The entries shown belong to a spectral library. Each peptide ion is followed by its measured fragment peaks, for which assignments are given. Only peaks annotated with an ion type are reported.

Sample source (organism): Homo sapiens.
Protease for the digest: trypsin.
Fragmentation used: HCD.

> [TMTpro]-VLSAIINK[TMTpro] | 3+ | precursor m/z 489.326
788.519(34) (b5)
760.525(7) (a5)
678.446(23) (y3)
675.435(100) (b4)
661.419(3) (y3-NH3)
657.425(24) (b4-H2O)
647.441(13) (a4)
604.399(49) (b3)
586.388(35) (b3-H2O)
576.403(2) (a3)
565.363(74) (y2)
548.335(13) (y2-NH3)
517.367(19) (b2)
451.321(40) (y1)
404.283(29) (b1)
376.288(7) (a1)
305.215(15) (tag ion)
228.134(2) (int(IN))
Probability correct: 99%

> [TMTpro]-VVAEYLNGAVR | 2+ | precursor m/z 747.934
1091.583(22) (y10)
992.517(13) (y9)
866.497(32) (b5)
792.435(35) (y7)
703.432(47) (b4)
574.391(15) (b3)
516.288(11) (y5)
503.353(29) (b2)
499.262(16) (y5-NH3)
404.284(78) (b1)
402.247(19) (y4)
376.289(43) (a1)
305.215(52) (tag ion)
300.155(11) (int(VAE))
274.187(9) (y2)
257.161(14) (y2-NH3)
243.109(9) (int(NGA))
175.119(100) (y1)
158.092(17) (y1-NH3)
136.075(45) (imm. Y)
Probability correct: 99%

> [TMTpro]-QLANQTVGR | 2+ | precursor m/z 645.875
960.543(25) (b6)
942.529(17) (b6-H2O)
859.491(44) (b5)
858.477(77) (y8)
745.392(51) (y7)
731.436(58) (b4)
674.355(24) (y6)
657.329(30) (y6-NH3)
637.362(29) (precursor-NH3(2+))
636.869(14) (precursor-H2O(2+))
617.394(62) (b3)
560.313(20) (y5)
546.357(69) (b2)
433.274(100) (b1)
432.255(29) (y4)
405.278(25) (a1)
331.209(28) (y3)
314.182(14) (y3-NH3)
305.216(21) (tag ion)
232.140(26) (y2)
215.114(30) (y2-NH3)
175.119(83) (y1)
158.092(29) (y1-NH3)
112.087(22) (imm. R-NH3)
Probability correct: 99%

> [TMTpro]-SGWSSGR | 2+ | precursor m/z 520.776
809.406(12) (b5)
781.414(9) (a5)
722.378(30) (b4)
704.371(15) (b4-H2O)
694.385(9) (a4)
649.304(19) (y6)
635.345(36) (b3)
607.354(25) (a3)
511.769(17) (precursor-H2O(2+))
449.267(41) (b2)
406.204(18) (y4)
392.247(11) (b1)
389.177(16) (y4-NH3)
331.137(9) (int(GWS))
319.172(20) (y3)
305.216(13) (tag ion)
302.146(19) (y3-NH3)
232.140(19) (y2)
215.114(36) (y2-NH3)
175.119(100) (y1)
159.091(39) (imm. W)
158.092(60) (y1-NH3)
112.087(39) (imm. R-NH3)
Probability correct: 99%